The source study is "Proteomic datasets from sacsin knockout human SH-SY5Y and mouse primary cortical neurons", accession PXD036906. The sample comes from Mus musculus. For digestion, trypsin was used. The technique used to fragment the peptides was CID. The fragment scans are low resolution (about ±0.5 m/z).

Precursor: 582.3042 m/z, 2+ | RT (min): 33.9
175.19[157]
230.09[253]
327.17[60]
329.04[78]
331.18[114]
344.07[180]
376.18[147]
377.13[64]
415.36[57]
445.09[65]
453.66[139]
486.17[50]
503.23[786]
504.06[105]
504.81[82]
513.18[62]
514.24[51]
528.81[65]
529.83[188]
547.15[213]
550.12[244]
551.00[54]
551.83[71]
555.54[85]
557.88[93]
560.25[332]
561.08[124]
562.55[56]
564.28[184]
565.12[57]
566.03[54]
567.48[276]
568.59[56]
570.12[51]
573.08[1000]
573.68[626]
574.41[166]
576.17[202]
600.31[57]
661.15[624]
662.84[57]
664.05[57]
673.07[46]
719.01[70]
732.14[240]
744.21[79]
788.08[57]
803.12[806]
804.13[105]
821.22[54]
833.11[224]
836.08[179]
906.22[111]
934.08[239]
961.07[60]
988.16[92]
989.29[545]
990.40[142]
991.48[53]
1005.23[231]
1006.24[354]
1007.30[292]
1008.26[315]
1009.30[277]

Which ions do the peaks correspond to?
331.18 -> b1, 344.07 -> y2-NH3, 445.09 -> b2, 486.17 -> y4-NH3, 503.23 -> y4, 573.08 -> p-H2O²⁺, 661.15 -> b4, 732.14 -> b5, 803.12 -> b6, 804.13 -> b6+i, 833.11 -> y7, 989.29 -> b7, 990.40 -> b7+i

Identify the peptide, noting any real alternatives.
{"[+229.1629]-TNSEAAWR": "very strong"}

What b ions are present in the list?
b1, b2, b4, b5, b6 and b7.

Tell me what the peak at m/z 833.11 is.
m/z 833.11, ion y7, the last 7 residues (NSEAAWR), charge 1+.

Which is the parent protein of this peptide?
Contactin-associated protein like 5-1 (Cntnap5a, Q0V8T9), residues 770 to 777.